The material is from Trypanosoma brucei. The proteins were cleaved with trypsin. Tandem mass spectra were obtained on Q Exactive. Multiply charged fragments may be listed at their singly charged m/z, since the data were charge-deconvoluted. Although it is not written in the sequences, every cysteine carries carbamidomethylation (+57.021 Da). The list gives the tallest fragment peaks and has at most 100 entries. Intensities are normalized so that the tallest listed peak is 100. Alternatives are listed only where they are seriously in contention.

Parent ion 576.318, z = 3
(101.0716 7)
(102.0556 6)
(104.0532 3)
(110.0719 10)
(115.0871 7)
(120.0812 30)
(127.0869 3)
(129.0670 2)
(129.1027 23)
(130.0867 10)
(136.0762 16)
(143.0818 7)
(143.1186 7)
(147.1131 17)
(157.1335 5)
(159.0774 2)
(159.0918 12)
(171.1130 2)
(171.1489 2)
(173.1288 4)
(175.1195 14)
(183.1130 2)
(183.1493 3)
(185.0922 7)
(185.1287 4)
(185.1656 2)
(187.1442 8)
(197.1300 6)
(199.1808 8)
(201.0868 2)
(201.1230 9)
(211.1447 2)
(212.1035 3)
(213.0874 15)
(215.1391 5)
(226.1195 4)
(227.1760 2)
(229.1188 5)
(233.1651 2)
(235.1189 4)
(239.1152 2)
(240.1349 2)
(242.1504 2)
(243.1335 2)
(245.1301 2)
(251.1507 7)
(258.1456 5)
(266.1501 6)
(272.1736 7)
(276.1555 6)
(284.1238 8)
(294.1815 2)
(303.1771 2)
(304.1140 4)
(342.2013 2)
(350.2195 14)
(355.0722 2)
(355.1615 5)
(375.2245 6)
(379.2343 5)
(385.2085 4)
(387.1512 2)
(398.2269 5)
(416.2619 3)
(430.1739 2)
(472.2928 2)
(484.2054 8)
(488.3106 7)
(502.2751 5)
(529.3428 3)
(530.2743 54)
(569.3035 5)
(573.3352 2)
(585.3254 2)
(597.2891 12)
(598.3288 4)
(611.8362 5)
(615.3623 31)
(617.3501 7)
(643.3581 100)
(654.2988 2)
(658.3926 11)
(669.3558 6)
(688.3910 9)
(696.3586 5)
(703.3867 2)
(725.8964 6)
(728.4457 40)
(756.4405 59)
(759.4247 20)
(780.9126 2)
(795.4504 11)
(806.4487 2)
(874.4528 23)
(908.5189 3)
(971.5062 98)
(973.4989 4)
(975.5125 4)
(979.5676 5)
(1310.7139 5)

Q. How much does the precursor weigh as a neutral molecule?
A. Taking the proton mass 1.00728 off the m/z and then multiplying by 3 gives 1725.932 Da.

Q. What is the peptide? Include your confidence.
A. RFPELLPDAAELVEK
ID confidence: firm

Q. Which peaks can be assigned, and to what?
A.
m/z 102.0556: Imm-E
m/z 115.0871: internal AA-CO
m/z 120.0812: Imm-F
m/z 129.1027: y1-H2O
m/z 130.0867: y1-NH3
m/z 143.0818: internal AA
m/z 147.1131: y1
m/z 183.1493: internal LP-CO
m/z 185.0922: internal PD-CO
m/z 199.1808: internal LL-CO
m/z 201.0868: internal AE
m/z 201.1230: internal VE-CO
m/z 211.1447: internal LP
m/z 213.0874: internal PD
m/z 215.1391: internal EL-CO
m/z 227.1760: internal LL
m/z 229.1188: internal VE
m/z 243.1335: internal EL
m/z 245.1301: internal FP
m/z 258.1456: y2-H2O
m/z 276.1555: y2
m/z 284.1238: internal PDA
m/z 342.2013: internal ELV
m/z 355.1615: internal PDAA
m/z 375.2245: y3
m/z 385.2085: internal AAEL
m/z 387.1512: internal DAAE
m/z 484.2054: internal PDAAE
m/z 488.3106: y4
m/z 502.2751: a4
m/z 530.2743: b4
m/z 597.2891: internal PDAAEL
m/z 615.3623: a5
m/z 617.3501: y5
m/z 643.3581: b5
m/z 688.3910: y6
m/z 703.3867: y13-H2O^2
m/z 728.4457: a6
m/z 756.4405: b6
m/z 759.4247: y7
m/z 874.4528: y8
m/z 971.5062: y9

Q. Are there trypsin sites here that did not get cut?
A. The missed-cleavage count is 1, with no cut after R1.